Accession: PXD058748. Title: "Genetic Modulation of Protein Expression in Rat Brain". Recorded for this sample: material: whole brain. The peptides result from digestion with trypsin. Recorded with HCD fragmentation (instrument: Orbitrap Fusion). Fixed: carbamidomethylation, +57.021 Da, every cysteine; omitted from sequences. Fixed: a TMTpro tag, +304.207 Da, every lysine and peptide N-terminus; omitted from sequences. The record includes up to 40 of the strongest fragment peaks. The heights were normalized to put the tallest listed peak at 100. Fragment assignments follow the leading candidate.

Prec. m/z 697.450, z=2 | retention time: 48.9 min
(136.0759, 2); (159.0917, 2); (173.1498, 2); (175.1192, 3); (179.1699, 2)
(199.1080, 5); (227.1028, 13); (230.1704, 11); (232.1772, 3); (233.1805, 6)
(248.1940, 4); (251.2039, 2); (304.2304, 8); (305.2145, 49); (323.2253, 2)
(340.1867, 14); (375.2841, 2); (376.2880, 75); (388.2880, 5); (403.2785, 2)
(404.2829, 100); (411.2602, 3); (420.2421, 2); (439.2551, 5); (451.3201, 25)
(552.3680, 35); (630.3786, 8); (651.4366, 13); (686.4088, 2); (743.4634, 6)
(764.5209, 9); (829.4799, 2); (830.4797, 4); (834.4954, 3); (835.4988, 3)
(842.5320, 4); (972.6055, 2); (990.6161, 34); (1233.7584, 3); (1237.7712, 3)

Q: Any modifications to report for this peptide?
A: No, none.

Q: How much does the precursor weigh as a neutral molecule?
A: Applying (m/z − 1.00728) × 2 yields 1392.885 Da.

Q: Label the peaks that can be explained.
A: 451.3201 [y1], 552.3680 [y2], 651.4366 [y3], 764.5209 [y4], 990.6161 [y6], 404.2829 [b1], 630.3786 [b3], 743.4634 [b4], 842.5320 [b5], 972.6055 [y6-H2O], 376.2880 [a1], 199.1080 [internal-PE-CO], 227.1028 [internal-PE], 340.1867 [internal-PEL], 439.2551 [internal-PELV], 305.2145 [cleaved tag]

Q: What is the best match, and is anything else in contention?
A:
1. VPELVTK, 0.95

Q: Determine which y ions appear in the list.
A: y1, y2, y3, y4 and y6.

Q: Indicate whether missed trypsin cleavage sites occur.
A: The peptide contains none.

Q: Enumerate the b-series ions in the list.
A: b1, b3, b4 and b5.

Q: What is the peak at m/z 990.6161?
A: m/z 990.6161 is due to y6, that is, the last 6 residues (PELVTK), charge 1+.